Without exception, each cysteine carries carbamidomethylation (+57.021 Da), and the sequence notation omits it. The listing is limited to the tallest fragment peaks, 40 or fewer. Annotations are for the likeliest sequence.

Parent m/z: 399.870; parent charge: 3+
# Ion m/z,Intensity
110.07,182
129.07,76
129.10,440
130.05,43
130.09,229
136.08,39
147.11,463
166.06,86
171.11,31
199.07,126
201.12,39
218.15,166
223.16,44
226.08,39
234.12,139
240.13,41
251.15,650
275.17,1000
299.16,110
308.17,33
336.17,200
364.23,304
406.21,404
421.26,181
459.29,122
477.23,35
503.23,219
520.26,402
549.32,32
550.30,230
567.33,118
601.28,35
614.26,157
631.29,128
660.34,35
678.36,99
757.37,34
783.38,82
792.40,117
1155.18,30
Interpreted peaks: 110.07: immonium H, 129.07: GA internal, 129.10: y1-H2O, 130.09: y1-NH3, 147.11: y1, 171.11: LG internal, 201.12: y2-NH3, 218.15: y2, 223.16: a2, 251.15: b2, 275.17: y3, 308.17: HLG internal, 364.23: b3, 406.21: y4, 421.26: b4, 503.23: y5-NH3, 520.26: y5, 550.30: b5, 631.29: y6-NH3, 660.34: b6-H2O, 678.36: b6, 792.40: b7
Hits:
1) LHLGEQNMGAK (highly likely, 90%)
Calculated mass: 1196.5972 Da | Intensity explained: 79% | Source protein: Organic solute transporter subunit alpha (SLC51A, Q86UW1) | Location: 245-255

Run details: The specimen is from Homo sapiens. The enzyme used for digestion was trypsin. The spectra were recorded with HCD fragmentation.